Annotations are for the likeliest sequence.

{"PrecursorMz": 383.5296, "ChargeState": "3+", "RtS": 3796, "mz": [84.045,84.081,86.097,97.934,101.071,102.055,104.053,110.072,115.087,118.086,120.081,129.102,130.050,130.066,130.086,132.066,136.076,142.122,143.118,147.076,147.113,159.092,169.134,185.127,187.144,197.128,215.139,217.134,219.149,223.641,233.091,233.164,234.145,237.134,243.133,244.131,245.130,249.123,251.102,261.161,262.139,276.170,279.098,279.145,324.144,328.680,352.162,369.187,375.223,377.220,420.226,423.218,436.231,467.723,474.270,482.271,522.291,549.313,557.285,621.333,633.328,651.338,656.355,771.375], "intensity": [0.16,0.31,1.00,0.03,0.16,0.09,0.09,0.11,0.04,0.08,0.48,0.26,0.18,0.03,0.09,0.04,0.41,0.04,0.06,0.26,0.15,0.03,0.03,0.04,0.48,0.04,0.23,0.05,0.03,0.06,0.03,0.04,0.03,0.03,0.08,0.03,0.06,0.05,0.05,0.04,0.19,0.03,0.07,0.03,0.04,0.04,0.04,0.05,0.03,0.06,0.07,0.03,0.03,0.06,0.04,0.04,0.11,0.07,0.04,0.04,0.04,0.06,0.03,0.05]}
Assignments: 84.081 is K-NH3 immonium | 86.097 is L/I immonium | 110.072 is H immonium | 129.102 is y1-H2O | 130.086 is y1-NH3 | 136.076 is Y immonium | 147.113 is y1 | 159.092 is W immonium | 187.144 is a2 | 197.128 is b2-H2O | 215.139 is b2 | 234.145 is y2 | 237.134 is internal VH | 251.102 is internal YD-CO | 279.098 is internal YD | 279.145 is y4++ | 324.144 is internal HW | 328.680 is y5++ | 352.162 is internal DVH | 420.226 is y3 | 467.723 is y7++ | 557.285 is y4 | 656.355 is y5 | 771.375 is y6
Best candidate: TIYDVHWSK (prob. 99%)
Mods: none
Formula: C54H77N13O15
Calculated monoisotopic mass: 1147.5662 Da
Precursor mass error: +0.7 ppm
Explained intensity: 54%
Cleavages seen: 7 of 8
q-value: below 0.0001
Protein match: Probable cytosolic iron-sulfur protein assembly protein CIAO1 homolog (v1g226592, A7RWD2)
Position in protein: 243-251
Measured neutral mass: 1147.567 Da
Residues whose order the peaks leave open: T1-I2

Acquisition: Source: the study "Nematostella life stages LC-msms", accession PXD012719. The analysed material came from Nematostella vectensis. The digestion used trypsin. For these measurements the instrument was Q Exactive and fragmentation was done by HCD.